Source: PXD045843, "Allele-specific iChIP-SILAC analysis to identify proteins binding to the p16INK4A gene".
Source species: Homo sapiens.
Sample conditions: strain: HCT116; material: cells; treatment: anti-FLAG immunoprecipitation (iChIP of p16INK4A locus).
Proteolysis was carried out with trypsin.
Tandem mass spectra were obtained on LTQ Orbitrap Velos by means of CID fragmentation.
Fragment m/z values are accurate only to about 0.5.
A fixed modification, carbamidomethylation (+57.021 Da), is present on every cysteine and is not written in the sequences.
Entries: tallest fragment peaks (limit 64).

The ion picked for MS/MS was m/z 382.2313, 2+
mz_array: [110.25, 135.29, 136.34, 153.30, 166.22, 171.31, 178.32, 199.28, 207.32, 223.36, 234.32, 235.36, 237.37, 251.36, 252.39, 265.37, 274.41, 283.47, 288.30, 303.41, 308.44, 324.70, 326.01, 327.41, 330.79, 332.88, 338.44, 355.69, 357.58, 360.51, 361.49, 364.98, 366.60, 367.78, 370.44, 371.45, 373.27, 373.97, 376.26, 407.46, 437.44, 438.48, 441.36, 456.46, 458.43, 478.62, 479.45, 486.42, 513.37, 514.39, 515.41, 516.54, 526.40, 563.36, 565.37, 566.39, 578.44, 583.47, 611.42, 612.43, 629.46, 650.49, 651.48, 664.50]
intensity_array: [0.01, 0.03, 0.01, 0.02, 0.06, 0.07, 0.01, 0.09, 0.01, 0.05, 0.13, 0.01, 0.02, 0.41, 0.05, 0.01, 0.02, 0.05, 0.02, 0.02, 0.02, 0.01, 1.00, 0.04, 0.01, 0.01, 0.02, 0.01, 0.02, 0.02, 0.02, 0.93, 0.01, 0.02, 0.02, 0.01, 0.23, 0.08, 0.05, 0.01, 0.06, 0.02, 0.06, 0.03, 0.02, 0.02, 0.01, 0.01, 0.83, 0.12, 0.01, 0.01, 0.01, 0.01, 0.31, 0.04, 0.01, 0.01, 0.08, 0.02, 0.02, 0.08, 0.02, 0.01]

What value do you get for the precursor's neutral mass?
The neutral mass is 762.448 Da, from (m/z − 1.00728) × 2.

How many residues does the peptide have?
It contains 7 residues.

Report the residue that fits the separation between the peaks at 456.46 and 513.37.
For a gap of 56.91, the match is glycine (G), with residue mass 57.02.

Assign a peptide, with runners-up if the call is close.
IHGVGFK[+6.0201] (high)

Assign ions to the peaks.
135.29 -> y1-H2O; 153.30 -> y1; 223.36 -> a2; 251.36 -> b2; 326.01 -> y6++; 373.27 -> p-H2O++; 456.46 -> y4; 513.37 -> y5; 514.39 -> y5 isotope; 611.42 -> b6; 612.43 -> b6 isotope; 650.49 -> y6; 651.48 -> y6 isotope

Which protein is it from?
Large ribosomal subunit protein eL31 (RPL31, P62899), residues 33 to 39.